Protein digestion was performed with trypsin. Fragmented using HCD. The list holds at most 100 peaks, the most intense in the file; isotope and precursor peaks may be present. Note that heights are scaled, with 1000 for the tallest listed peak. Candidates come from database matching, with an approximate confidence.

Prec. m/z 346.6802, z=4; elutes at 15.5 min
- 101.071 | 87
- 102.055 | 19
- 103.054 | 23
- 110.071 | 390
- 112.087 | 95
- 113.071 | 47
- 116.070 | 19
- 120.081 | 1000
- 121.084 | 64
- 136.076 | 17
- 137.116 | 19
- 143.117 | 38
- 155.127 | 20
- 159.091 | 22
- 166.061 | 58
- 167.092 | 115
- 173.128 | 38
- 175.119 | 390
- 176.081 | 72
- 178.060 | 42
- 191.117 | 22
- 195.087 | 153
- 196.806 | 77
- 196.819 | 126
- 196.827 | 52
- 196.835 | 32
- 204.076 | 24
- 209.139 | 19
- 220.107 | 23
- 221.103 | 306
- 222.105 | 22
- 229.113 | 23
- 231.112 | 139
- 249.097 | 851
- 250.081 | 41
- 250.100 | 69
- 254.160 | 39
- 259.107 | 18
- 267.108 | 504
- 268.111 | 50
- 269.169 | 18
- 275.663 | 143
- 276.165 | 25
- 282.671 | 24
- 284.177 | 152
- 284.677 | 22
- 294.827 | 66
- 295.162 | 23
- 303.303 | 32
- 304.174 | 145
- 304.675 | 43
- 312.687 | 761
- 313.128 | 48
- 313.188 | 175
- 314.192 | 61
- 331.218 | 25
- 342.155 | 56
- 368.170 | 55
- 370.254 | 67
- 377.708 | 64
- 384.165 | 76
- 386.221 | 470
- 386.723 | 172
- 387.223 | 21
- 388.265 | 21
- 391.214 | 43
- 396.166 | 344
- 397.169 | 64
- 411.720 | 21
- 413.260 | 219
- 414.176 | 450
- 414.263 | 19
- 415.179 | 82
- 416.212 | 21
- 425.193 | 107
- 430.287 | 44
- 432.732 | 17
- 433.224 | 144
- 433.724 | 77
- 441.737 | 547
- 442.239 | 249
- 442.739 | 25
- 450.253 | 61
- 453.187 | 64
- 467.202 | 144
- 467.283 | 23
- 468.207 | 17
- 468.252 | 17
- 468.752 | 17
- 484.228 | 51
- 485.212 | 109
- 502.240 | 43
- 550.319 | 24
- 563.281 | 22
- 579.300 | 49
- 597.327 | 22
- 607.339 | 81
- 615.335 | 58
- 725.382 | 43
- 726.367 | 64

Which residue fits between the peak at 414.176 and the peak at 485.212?
With a residue mass of 71.037, alanine (A) matches the gap of 71.036.

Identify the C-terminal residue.
Arginine [R].

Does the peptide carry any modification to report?
No, nothing to report.

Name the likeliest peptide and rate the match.
EHFAQFGHVRR
Reliability: near certain, 99%
Close rivals: nothing close

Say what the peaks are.
ion	m/z
imm(F)	120.081
b_2-H2O	249.097
y_5++	312.687
y_7-NH3++	441.737
b_2	267.108
y_6++	386.221
b_3	414.176
imm(H)	110.071
y_1	175.119
b_3-H2O	396.166
y_7-NH3++ isotope	442.239
y_3-NH3	413.260
y_5++ isotope	313.188
y_6++ isotope	386.723
int GH	195.087
y_4++	284.177
y_5-NH3++	304.174
b_4-H2O	467.202
y_4-NH3++	275.663
int GH-CO	167.092
b_4	485.212
imm(R-NH3)	112.087
imm(Q)	101.071
b_3 isotope	415.179
y_5-NH3	607.339
b_2-H2O isotope	250.100
imm(F) isotope	121.084
y_6-NH3++	377.708
b_3-H2O isotope	397.169
y_7++	450.253
int FGH	342.155
int HFAQ	484.228
b_2 isotope	268.111
y_3	430.287
y_5-NH3++ isotope	304.675
y_2	331.218
y_7-NH3++ 2nd isotope	442.739
y_4-NH3++ isotope	276.165
y_4-NH3	550.319
y_4++ isotope	284.677
y_6++ 2nd isotope	387.223
y_3-NH3 isotope	414.263
a_1	102.055
b_4-H2O isotope	468.207

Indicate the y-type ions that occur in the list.
y1, y2, y3, y4, y5, y6 and y7.

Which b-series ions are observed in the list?
b2, b3 and b4.

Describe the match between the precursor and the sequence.
Theory gives m/z 346.6812; the error is then -2.8 ppm.

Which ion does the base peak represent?
m/z 120.081 is due to imm(F), that is, the immonium ion of phenylalanine.